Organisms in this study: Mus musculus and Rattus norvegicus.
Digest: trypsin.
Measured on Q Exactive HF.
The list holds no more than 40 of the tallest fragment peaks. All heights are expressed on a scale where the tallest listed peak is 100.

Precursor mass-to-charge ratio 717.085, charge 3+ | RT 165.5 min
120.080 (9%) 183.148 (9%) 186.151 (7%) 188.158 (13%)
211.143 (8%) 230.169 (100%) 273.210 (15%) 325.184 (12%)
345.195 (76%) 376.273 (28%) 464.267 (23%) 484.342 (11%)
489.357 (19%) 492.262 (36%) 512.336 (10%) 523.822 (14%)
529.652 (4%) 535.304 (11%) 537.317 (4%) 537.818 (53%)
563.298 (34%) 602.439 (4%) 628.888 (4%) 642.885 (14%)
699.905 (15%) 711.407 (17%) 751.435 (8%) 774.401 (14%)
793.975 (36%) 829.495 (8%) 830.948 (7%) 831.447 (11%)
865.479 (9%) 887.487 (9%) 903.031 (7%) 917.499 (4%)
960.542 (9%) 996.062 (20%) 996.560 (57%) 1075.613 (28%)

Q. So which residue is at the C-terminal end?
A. Lysine, i.e. K.

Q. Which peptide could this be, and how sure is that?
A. [TMT6plex]-DFAPGK[TMT6plex]PLNC[Methylthio]IIK[TMT6plex] (prob. 0.99)

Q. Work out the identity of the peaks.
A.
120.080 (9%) [F immonium] 183.148 (9%) [internal PL-CO] 186.151 (7%) [n/a] 188.158 (13%) [n/a]
211.143 (8%) [internal PL] 230.169 (100%) [intact tag] 273.210 (15%) [n/a] 325.184 (12%) [internal PLN]
345.195 (76%) [b1] 376.273 (28%) [y1] 464.267 (23%) [a2] 484.342 (11%) [n/a]
489.357 (19%) [y2] 492.262 (36%) [b2] 512.336 (10%) [internal PGK[TMT6plex]] 523.822 (14%) [n/a]
529.652 (4%) [y10+++] 535.304 (11%) [a3] 537.317 (4%) [n/a] 537.818 (53%) [b6++]
563.298 (34%) [b3] 602.439 (4%) [y3] 628.888 (4%) [n/a] 642.885 (14%) [b8++]
699.905 (15%) [b9++] 711.407 (17%) [parent-NH3+++] 751.435 (8%) [y4] 774.401 (14%) [b10++]
793.975 (36%) [y10++] 829.495 (8%) [y11++] 830.948 (7%) [b11++] 831.447 (11%) [b11++ isotope]
865.479 (9%) [y5] 887.487 (9%) [b12++] 903.031 (7%) [y12++] 917.499 (4%) [n/a]
960.542 (9%) [n/a] 996.062 (20%) [n/a] 996.560 (57%) [n/a] 1075.613 (28%) [y7]